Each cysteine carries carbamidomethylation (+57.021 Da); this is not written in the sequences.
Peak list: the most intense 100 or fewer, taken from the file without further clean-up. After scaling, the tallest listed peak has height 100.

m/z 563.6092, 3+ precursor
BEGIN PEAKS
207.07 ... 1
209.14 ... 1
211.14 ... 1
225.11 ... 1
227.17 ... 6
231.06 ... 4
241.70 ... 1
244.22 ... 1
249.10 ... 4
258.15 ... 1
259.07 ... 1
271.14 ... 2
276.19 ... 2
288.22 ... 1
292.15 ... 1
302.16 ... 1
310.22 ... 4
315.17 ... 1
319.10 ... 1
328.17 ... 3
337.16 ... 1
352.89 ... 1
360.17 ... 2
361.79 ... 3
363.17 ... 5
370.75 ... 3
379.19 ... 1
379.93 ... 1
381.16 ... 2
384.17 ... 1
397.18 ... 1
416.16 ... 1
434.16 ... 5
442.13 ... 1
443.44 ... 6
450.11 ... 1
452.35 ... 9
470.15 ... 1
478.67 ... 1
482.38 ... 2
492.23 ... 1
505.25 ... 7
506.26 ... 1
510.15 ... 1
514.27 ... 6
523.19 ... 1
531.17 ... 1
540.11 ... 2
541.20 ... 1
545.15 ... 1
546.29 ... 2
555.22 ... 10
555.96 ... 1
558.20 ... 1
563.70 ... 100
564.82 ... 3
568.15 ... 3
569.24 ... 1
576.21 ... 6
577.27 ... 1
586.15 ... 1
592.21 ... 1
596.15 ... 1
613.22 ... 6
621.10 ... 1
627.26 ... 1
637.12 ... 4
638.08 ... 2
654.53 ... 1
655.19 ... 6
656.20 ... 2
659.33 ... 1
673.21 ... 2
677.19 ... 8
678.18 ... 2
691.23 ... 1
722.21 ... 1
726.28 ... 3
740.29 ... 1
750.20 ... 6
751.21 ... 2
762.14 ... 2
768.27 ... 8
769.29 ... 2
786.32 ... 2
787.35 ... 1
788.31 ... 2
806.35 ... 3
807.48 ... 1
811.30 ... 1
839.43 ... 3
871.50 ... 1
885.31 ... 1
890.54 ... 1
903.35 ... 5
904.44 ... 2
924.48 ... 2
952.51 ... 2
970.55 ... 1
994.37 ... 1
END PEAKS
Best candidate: EFTAHSIPETAAASEK
Reliability: 0.99
PTMs: none
Calculated monoisotopic mass: 1687.8053 Da
Error: +0.3 ppm
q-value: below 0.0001
Source protein: Chromosome-anchoring protein RacA (racA, P45870)
Protein positions: 153-168
Neutral mass: 1687.806 Da
Order taken from the database: E1-H5, E15-K16
Identified fragments: 452.35 = y9^2 | 677.19 = y7 | 768.27 = b7-H2O | 505.25 = y5 | 576.21 = y6 | 903.35 = y9 | 434.16 = y4 | 363.17 = y3 | 249.10 = a2 | 806.35 = y8 | 568.15 = b5-H2O | 769.29 = b7-H2O M+1 | 673.21 = b6 | 678.18 = y7 M+1 | 904.44 = y9 M+1 | 786.32 = b7 | 276.19 = y2 | 506.26 = y5 M+1 | 586.15 = b5 | 337.16 = b6^2 | 577.27 = y6 M+1 | 807.48 = y8 M+1 | 787.35 = b7 M+1 | 442.13 = b8^2 | 416.16 = y4-H2O | 659.33 = y7-H2O | 569.24 = b5-H2O M+1

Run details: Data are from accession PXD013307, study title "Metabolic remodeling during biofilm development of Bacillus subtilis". Biological source: Bacillus subtilis subsp. subtilis NCIB 3610 = ATCC 6051 = DSM 10. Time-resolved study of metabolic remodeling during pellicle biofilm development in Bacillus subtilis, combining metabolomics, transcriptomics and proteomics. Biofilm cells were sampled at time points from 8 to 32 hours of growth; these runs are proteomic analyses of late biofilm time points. The sample: strain: NCIB 3610; material: pellicle biofilm cells; time: 28 h. Peptides were produced with trypsin as the protease. Frag. method: HCD. MS2 resolution: low (0.5 m/z tolerance).